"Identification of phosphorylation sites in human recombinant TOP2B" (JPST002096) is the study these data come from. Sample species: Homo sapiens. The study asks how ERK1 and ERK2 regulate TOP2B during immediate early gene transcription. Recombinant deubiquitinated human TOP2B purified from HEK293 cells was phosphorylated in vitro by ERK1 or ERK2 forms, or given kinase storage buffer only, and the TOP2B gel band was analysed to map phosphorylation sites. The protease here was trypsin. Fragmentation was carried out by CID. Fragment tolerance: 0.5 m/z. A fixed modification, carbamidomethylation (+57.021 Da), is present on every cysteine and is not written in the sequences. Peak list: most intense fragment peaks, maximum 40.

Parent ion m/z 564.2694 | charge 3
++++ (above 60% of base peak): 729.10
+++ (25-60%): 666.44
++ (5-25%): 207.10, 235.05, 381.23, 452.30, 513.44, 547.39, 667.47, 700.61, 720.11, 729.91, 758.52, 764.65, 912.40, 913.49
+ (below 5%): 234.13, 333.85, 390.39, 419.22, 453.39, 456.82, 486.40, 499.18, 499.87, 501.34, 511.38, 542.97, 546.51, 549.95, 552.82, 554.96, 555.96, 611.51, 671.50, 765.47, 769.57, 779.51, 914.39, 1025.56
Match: YAGPEDDAAITLAFSK with a sodium ion in place of a proton (+21.982 Da) (unlocalised) [90%]
Identified fragments: 234.13 y2; 381.23 y3; 452.30 y4; 666.44 y6; 333.85 y6++; 779.51 y7; 390.39 y7++; 700.61 y13++; 729.10 y14++; 764.65 y15++; 235.05 b2; 912.40 b9; 456.82 b9++; 1025.56 b10; 513.44 b10++; 547.39 y5-H2O; 207.10 a2; 453.39 y4 isotope; 667.47 y6 isotope; 913.49 b9 isotope